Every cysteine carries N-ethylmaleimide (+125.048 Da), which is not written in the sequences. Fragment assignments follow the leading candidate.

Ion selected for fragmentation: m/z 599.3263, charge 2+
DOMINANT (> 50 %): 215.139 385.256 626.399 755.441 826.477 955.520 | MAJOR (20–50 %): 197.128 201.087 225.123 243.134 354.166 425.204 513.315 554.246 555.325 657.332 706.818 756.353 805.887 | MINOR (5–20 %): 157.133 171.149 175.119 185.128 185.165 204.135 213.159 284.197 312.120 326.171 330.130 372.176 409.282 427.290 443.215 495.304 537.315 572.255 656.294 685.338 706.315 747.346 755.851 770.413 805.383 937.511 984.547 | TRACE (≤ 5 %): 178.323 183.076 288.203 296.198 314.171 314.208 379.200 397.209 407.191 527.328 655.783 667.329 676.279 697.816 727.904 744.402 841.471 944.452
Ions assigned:
y(1) +R	175.119
y(2) +L	288.203
y(3) +P	385.256
y(4) +Q	513.315
y(5) +L	626.399
y(6) +E	755.441
y(7) +A	826.477
y(8) +E	955.520
b(2) +EL	243.134
b(3) +E	372.176
b(4) +A	443.215
b(5) +E	572.255
b(6) +L	685.338
y(4)-H2O	495.304
y(8)-H2O	937.511
b(2)-H2O	225.123
b(3)-H2O	354.166
b(4)-H2O	425.204
b(5)-H2O	554.246
b(6)-H2O	667.329
a(2)	215.139
internal EA-H2O	183.076
internal EA	201.087
internal EAE-H2O	312.120
internal LEA	314.171
internal EAE	330.130
Proposed sequence: ELEAELQPLR (confidence 99%)
Modified residues: none; Mass error: -1.7 ppm; Intensity explained: 66%; Cleavages seen: 8 of 9; Protein match: S-adenosyl-L-methionine-dependent methyltransferase (AAT19DRAFT_16770, A0A2T0A4I8); Position in protein: 5-14; Protein's organism: Rhodotorula toruloides

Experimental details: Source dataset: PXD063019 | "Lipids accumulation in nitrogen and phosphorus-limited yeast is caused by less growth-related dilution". Species in the dataset: Yarrowia lipolytica and Rhodotorula toruloides. Experimental condition: strain: IFO0880; material: cells; method: label-free data-dependent acquisition, Orbitrap Fusion Lumos. Proteins were cut into peptides with trypsin. Fragmentation method: HCD.